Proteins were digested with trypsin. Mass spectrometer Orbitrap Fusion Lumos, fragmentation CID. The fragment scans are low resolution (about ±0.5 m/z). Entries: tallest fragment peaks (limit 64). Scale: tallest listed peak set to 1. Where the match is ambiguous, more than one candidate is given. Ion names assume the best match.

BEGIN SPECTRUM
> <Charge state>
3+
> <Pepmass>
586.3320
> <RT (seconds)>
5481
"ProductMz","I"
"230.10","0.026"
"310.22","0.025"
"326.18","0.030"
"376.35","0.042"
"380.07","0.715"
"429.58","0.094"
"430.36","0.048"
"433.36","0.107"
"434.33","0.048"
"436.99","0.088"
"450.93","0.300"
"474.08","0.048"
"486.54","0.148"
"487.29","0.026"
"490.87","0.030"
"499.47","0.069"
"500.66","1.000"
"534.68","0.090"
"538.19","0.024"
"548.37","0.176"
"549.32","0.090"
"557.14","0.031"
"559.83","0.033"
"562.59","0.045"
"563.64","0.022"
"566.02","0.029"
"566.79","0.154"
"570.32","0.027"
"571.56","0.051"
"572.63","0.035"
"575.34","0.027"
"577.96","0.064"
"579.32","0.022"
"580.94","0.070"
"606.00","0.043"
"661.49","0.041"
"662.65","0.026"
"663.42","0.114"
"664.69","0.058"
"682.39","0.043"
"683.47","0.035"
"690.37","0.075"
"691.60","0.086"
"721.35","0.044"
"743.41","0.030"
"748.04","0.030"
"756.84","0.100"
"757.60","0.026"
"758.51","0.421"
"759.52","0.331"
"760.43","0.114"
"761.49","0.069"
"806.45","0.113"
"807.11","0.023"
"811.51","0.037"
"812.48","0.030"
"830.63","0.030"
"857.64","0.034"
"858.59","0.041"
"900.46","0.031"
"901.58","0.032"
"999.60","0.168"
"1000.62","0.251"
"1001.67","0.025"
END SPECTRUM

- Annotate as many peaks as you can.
  376.35 = y1, 380.07 = y5++, 429.58 = y6++, 433.36 = y2, 450.93 = b5++, 500.66 = b6++, 534.68 = y8++, 548.37 = y3, 661.49 = y4, 690.37 = b3, 691.60 = b10++, 758.51 = y5, 857.64 = y6, 900.46 = b5, 999.60 = b6

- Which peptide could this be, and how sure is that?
  (+229.16)-C(+57.02)HYPIVPLDGK(+229.16)
Conf.: very high, 99%

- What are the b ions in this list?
  b3, b5, b6 and b10.

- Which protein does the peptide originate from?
  Tyrosine-protein kinase Lck (LCK, P06239), residues 23 to 33.

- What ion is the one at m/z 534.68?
  The annotation at m/z 534.68 is y8++, which stands for the last 8 residues (PIVPLDGK), charge 2+.

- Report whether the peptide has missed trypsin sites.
  No missed cleavages.